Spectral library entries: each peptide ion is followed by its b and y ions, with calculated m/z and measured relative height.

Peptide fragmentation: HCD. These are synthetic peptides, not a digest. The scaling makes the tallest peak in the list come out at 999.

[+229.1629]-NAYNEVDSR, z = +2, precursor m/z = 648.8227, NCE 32
peak(175.119, 60) [y1]
peak(262.151, 999) [y2]
peak(344.213, 70) [b1]
peak(377.178, 10) [y3]
peak(415.250, 60) [b2]
peak(476.246, 50) [y4]
peak(578.314, 60) [b3]
peak(692.357, 50) [b4]
peak(719.332, 20) [y6]
peak(821.399, 130) [b5]
peak(882.395, 30) [y7]
peak(920.468, 60) [b6]
peak(953.432, 50) [y8]
peak(1035.495, 629) [b7]
peak(1122.526, 30) [b8]

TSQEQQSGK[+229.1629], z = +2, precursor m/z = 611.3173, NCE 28
peak(189.087, 30) [b2]
peak(317.146, 90) [b3]
peak(324.698, 30) [y4++]
peak(376.276, 120) [y1]
peak(388.727, 60) [y5++]
peak(433.297, 569) [y2]
peak(446.188, 250) [b4]
peak(453.248, 30) [y6++]
peak(517.277, 250) [y7++]
peak(520.329, 999) [y3]
peak(560.793, 50) [y8++]
peak(574.247, 210) [b5]
peak(648.388, 679) [y4]
peak(702.305, 140) [b6]
peak(776.446, 360) [y5]
peak(789.337, 70) [b7]
peak(905.489, 220) [y6]
peak(1033.548, 20) [y7]

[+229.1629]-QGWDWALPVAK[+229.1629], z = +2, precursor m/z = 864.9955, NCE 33
peak(358.229, 200) [b1]
peak(376.276, 290) [y1]
peak(415.250, 70) [b2]
peak(447.313, 280) [y2]
peak(601.330, 50) [b3]
peak(643.434, 999) [y4]
peak(716.357, 579) [b4]
peak(756.518, 210) [y5]
peak(827.555, 60) [y6]
peak(902.436, 150) [b5]
peak(973.473, 370) [b6]
peak(1013.635, 210) [y7]
peak(1086.557, 440) [b7]
peak(1128.661, 60) [y8]
peak(1282.678, 50) [b9]
peak(1371.762, 50) [y10]

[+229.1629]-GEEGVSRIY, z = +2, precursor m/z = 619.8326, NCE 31
peak(182.081, 59) [y1]
peak(295.165, 59) [y2]
peak(416.234, 118) [b2]
peak(472.754, 823) [b7++]
peak(529.296, 235) [b8++]
peak(538.298, 999) [y4]
peak(545.277, 176) [b3]
peak(602.298, 235) [b4]
peak(694.388, 294) [y6]
peak(701.367, 470) [b5]
peak(788.399, 118) [b6]
peak(823.431, 176) [y7]
peak(952.473, 59) [y8]